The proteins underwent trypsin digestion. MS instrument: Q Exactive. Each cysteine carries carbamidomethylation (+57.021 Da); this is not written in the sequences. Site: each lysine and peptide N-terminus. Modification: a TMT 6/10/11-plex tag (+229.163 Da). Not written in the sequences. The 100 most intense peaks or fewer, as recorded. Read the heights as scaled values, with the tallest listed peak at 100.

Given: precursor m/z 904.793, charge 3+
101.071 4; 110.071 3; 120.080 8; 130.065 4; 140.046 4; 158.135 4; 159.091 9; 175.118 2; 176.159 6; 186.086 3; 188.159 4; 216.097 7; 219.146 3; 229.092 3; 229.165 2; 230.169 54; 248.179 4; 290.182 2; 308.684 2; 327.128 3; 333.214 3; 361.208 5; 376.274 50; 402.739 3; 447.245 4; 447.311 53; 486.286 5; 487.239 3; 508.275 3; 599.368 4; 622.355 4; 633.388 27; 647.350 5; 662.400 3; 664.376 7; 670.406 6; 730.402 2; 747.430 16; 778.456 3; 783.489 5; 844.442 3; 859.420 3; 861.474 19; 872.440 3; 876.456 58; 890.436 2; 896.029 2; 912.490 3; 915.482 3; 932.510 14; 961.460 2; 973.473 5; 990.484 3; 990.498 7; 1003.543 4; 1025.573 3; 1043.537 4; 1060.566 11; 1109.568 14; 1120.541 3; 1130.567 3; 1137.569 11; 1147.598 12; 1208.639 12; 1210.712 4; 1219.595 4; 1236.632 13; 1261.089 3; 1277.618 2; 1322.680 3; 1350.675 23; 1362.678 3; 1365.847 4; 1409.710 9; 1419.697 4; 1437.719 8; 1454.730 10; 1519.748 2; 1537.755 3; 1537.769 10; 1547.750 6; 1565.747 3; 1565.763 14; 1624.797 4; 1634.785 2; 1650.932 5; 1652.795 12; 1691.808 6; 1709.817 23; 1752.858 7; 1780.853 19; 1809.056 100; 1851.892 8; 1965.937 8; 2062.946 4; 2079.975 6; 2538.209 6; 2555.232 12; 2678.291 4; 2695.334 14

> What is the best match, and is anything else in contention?
MFRPDNFVNSQSGAANNWAK
Assignment confidence: confident
Lower-ranked matches: none in contention

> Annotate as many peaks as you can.
* 376.27 = y(1)
* 447.31 = y(2)
* 633.39 = y(3)
* 747.43 = y(4)
* 861.47 = y(5)
* 932.51 = y(6)
* 1003.54 = y(7)
* 1060.57 = y(8)
* 1147.60 = y(9)
* 1362.68 = y(11)
* 361.21 = b(1)
* 508.28 = b(2)
* 664.38 = b(3)
* 876.46 = b(5)
* 990.50 = b(6)
* 1137.57 = b(7)
* 1236.63 = b(8)
* 1350.68 = b(9)
* 1437.72 = b(10)
* 1565.76 = b(11)
* 1652.80 = b(12)
* 1709.82 = b(13)
* 1780.85 = b(14)
* 1851.89 = b(15)
* 1965.94 = b(16)
* 2079.98 = b(17)
* 308.68 = y(3)-NH3²⁺
* 730.40 = y(4)-NH3
* 844.44 = y(5)-NH3
* 915.48 = y(6)-NH3
* 1043.54 = y(8)-NH3
* 1130.57 = y(9)-NH3
* 647.35 = b(3)-NH3
* 859.42 = b(5)-NH3
* 973.47 = b(6)-NH3
* 487.24 = b(6)-NH3²⁺
* 1120.54 = b(7)-NH3
* 1219.60 = b(8)-NH3
* 1419.70 = b(10)-H2O
* 1547.75 = b(11)-H2O
* 1634.79 = b(12)-H2O
* 1691.81 = b(13)-H2O
* 2062.95 = b(17)-NH3
* 333.21 = a(1)
* 1109.57 = a(7)
* 1208.64 = a(8)
* 1322.68 = a(9)
* 1409.71 = a(10)
* 1537.77 = a(11)
* 1624.80 = a(12)
* 1752.86 = a(14)
* 186.09 = internal AN
* 216.10 = internal SQ
* 229.09 = internal NN
* 327.13 = internal PDN
* 101.07 = Imm-Q
* 120.08 = Imm-F
* 159.09 = Imm-W
* 230.17 = intact tag

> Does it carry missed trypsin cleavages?
No site was missed.

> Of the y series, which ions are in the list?
y1, y2, y3, y4, y5, y6, y7, y8, y9 and y11.

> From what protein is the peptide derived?
Tubulin beta chain (NEMVEDRAFT_v1g196813, A7RGG3), residues 86 to 105.